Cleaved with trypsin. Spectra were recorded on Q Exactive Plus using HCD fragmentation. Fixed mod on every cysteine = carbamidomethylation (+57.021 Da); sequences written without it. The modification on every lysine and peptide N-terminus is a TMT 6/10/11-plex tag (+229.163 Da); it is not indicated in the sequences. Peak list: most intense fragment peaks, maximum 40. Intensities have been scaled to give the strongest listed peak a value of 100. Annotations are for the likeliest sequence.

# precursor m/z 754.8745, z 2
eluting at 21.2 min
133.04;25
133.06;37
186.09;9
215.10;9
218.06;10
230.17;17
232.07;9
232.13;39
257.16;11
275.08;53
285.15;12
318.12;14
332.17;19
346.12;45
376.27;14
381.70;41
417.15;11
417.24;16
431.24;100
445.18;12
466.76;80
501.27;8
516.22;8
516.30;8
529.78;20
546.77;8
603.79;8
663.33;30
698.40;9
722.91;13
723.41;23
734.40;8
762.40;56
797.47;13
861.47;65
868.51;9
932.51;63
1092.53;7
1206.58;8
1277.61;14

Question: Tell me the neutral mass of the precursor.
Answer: In daltons, 1507.734, from (m/z − 1.00728) × 2.

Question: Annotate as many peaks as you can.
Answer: 861.47 -> b_6 | 932.51 -> b_7 | 762.40 -> b_5 | 275.08 -> int(CGG) | 346.12 -> int(ACGG) | 232.13 -> y_2 | 133.06 -> y_1 | 663.33 -> b_4 | 133.04 -> immonium C(cam) | 230.17 -> whole tag | 1277.61 -> b_11 | 797.47 -> b_6-64 | 285.15 -> y_3-18 | 186.09 -> int(GGA) | 868.51 -> b_7-64 | 215.10 -> y_2-17 | 698.40 -> b_5-64 | 1206.58 -> b_10 | 516.30 -> b_3 | 734.40 -> a_5 | 1092.53 -> b_8

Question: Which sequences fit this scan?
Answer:
* TNAM(+15.99)VVACGGAVN	0.99

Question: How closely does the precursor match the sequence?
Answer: Computed m/z 754.8736, giving +1.2 ppm error.

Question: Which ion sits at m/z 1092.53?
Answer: Ion: b_8. m/z: 1092.53. Corresponds to the first 8 residues (TNAMVVAC), charge 1+.

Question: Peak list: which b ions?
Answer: b3, b4, b5, b6, b7, b8, b10 and b11.

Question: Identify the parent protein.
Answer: Adenylyl-sulfate reductase subunit alpha (DQK91_00230, A0A6P1ZPA3), residues 224 to 236.